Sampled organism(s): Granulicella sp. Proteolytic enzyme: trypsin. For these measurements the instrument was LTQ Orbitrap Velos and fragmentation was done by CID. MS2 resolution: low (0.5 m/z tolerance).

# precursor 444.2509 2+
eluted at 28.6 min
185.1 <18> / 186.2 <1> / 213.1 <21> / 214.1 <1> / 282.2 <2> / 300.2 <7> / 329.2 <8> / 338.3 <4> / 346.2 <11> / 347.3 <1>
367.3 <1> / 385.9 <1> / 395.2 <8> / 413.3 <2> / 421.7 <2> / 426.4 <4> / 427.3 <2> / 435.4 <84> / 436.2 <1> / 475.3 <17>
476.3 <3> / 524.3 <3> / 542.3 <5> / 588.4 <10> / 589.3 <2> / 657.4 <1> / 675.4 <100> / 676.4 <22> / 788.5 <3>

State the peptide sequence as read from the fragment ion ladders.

The 2+ precursor ion, m/z 444.2509, has neutral mass 886.487 Da.

y series | from C-terminus | start H2O + H+ (19.018):
y? 346.2: +327.2 = a gap (residues unknown)
y? 475.3: +129.1 = E
y? 588.4: +113.1 = L/I
y? 675.4: +87.0 = S
y? 788.5: +113.1 = L/I
How far from the last y ion to MH+? 99.0 = V

b series, N-terminal residue first, counted from a proton (1.007):
b2 213.1: +212.1 = possibly D + P, or L/I + V
b3 300.2: +87.1 = S
b4 413.3: +113.1 = L/I
b5 542.3: +129.0 = E
MH+ minus water minus the last b ion: 327.2 = a gap (residues unknown)

The steps fix VLSLE<gap 327.2>, where a mass stands for residues that they leave open. Read L as L or I.

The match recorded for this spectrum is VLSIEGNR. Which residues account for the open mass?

GNR weighs 327.166, for the gap of 327.2.
Peptide mass: 886.487 Da (calculated).

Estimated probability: 99%
Interpreted peaks: 185.1 (a2), 213.1 (b2), 282.2 (b3-H2O), 300.2 (b3), 329.2 (y3-NH3 or y6-H2O(2+)), 338.3 (y6(2+)), 346.2 (y3), 395.2 (y7(2+) or b4-H2O), 413.3 (b4), 435.4 (precursor-H2O(2+)), 475.3 (y4), 476.3 (y4 iso1), 524.3 (b5-H2O), 542.3 (b5), 588.4 (y5), 589.3 (y5 iso1), 657.4 (y6-H2O), 675.4 (y6), 676.4 (y6 iso1), 788.5 (y7)